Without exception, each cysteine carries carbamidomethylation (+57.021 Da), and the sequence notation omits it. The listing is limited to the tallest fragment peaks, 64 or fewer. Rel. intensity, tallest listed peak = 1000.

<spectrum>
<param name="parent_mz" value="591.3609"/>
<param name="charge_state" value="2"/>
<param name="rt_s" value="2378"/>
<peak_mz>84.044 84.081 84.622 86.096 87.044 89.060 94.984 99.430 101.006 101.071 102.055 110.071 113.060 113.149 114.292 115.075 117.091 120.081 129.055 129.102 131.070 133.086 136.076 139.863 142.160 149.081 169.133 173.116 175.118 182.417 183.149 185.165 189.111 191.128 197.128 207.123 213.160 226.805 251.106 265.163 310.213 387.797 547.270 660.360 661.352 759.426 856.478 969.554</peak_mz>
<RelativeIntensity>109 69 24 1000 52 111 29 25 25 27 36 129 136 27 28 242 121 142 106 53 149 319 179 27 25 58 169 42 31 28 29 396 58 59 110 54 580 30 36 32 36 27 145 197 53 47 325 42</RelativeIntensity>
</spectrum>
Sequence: VLLPVIGDLDK (99%)
Mods: none
Molecular formula: C55H96N12O16
Calculated monoisotopic mass: 1180.7067 Da
Precursor mass error: +0.4 ppm
Share of listed intensity explained: 55%
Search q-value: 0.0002
Taxon: Helicobacter pylori
Measured neutral mass: 1180.707 Da
Peaks accounted for: 84.08 imm(K-NH3), 86.10 imm(L/I), 129.10 y1-H2O, 169.13 PV-CO internal, 185.17 a2, 197.13 PV internal, 213.16 b2, 310.21 LPV internal, 547.27 y5, 660.36 y6, 759.43 y7, 856.48 y8, 969.55 y9

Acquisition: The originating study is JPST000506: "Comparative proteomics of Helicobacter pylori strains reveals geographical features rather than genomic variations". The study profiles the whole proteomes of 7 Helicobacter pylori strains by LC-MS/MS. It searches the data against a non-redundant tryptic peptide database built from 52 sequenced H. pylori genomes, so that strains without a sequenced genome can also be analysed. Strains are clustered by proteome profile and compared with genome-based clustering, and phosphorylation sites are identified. Experimental condition: organism: Helicobacter pylori. The protease here was trypsin.